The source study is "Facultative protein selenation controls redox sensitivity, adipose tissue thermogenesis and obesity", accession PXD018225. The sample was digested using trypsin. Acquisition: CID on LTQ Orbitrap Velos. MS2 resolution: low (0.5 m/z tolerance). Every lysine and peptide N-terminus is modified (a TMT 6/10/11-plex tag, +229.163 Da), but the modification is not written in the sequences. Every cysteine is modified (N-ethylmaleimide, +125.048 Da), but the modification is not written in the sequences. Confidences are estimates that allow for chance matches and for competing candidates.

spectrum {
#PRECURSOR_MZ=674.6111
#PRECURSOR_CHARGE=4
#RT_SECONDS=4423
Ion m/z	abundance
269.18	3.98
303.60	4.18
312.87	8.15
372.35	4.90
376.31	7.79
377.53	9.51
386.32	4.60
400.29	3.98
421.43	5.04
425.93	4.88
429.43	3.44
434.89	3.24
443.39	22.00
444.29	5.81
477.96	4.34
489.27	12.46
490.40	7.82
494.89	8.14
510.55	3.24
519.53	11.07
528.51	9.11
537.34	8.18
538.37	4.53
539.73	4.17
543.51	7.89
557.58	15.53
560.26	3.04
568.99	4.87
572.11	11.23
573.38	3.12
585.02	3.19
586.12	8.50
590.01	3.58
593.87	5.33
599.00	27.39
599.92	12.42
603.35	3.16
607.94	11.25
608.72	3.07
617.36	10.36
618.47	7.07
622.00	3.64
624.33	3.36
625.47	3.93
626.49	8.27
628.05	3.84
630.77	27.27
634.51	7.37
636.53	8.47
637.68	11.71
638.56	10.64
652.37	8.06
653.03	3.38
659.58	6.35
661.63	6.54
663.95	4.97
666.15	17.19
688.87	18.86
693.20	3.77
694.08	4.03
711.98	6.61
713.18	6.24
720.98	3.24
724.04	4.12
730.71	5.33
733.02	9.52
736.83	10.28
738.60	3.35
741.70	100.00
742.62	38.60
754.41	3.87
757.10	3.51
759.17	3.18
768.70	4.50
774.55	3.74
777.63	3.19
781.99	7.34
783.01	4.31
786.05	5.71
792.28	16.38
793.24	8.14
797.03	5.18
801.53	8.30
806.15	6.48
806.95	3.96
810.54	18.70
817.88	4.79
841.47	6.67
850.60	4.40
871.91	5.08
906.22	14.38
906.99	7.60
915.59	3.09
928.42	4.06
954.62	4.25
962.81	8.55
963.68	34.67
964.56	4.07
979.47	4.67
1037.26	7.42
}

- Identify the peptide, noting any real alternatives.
    VAHSFNCTPIEGMLSHQLK (99%)

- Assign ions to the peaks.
  b_4++ = 312.87; y_1 = 376.31; b_2 = 400.29; b_6++ = 443.39; y_2 = 489.27; y_11+++ = 494.89; y_12+++ = 528.51; b_3 = 537.34; b_7++ = 557.58; y_8++ = 572.11; b_8++ = 607.94; y_3 = 617.36; b_4 = 624.33; y_9++ = 636.53; y_11++ = 741.70; y_12++ = 792.28; y_5 = 841.47; y_13++ = 906.22; y_6 = 954.62

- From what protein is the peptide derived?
  Proliferation-associated protein 2G4 (Pa2g4, P50580), residues 173 to 191.

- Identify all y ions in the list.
  y1, y2, y3, y5, y6, y8, y9, y11, y12 and y13.